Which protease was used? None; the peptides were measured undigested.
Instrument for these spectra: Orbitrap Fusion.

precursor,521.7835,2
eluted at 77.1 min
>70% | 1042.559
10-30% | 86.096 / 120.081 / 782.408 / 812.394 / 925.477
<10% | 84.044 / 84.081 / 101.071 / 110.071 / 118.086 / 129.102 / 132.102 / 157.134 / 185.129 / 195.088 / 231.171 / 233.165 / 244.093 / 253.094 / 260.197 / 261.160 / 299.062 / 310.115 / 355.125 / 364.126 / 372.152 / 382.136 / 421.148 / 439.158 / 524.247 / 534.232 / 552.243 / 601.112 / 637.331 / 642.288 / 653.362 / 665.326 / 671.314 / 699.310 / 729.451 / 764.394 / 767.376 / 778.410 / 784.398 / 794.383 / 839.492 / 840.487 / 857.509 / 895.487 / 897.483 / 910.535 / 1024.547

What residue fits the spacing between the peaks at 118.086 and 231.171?
The distance between the peaks is 113.085, which fits the residue mass of leucine or isoleucine (L/I), 113.084.

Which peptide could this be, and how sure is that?
FLEDHGLLV - 99%

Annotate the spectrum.
E-H2O immonium	84.044
L/I immonium	86.096
H immonium	110.071
y1+	118.086
F immonium	120.081
int. HG	195.088
y2+	231.171
a2+	233.165
int. DH	253.094
b2+	261.160
int. DHG	310.115
int. EDH-H2O	364.126
int. EDH	382.136
int. EDHG	439.158
b5+	642.288
y6+	653.362
a6+	671.314
b6+	699.310
y7-H2O+	764.394
y7+	782.408
a7+	784.398
b7-H2O+	794.383
b7+	812.394
y8+	895.487
a8+	897.483
b8+	925.477
precursor+	1042.559

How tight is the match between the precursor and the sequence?
The theoretical m/z is 521.7820, which gives an error of +2.8 ppm.

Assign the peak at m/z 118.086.
The annotation at m/z 118.086 is y1+, which stands for the last residue (V), charge 1+.

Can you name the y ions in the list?
y1, y2, y6, y7 and y8.